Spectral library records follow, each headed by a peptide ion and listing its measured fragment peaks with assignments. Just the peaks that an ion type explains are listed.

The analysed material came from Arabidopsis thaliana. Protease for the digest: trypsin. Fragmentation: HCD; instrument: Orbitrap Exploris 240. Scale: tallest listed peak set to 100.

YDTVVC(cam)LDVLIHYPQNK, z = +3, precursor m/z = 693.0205
110.072 4 imm(H); 129.103 9 y1-H2O; 133.043 5 imm(C(cam)); 136.076 100 imm(Y); 147.113 6 y1; 173.129 17 int(TV-CO); 183.114 3 int(TV-H2O); 201.124 10 int(TV); 217.082 3 int(DT); 226.120 3 int(PQ)
246.128 6 int(C(cam)L-CO); 251.103 14 a2; 260.107 9 int(VC(cam)); 261.157 7 y2; 274.123 4 int(C(cam)L); 279.099 25 b2; 362.135 12 b3-H2O; 380.146 12 b3; 461.207 5 b4-H2O; 486.268 24 y4
649.333 12 y5; 670.370 4 y11++; 741.391 4 y12-H2O++; 750.391 11 y12++; 786.392 13 y6; 799.926 15 y13++; 899.479 10 y7; 1012.559 8 y8; 1111.630 4 y9; 1226.658 8 y10
1339.739 6 y11; 1499.768 3 y12
How sure: confident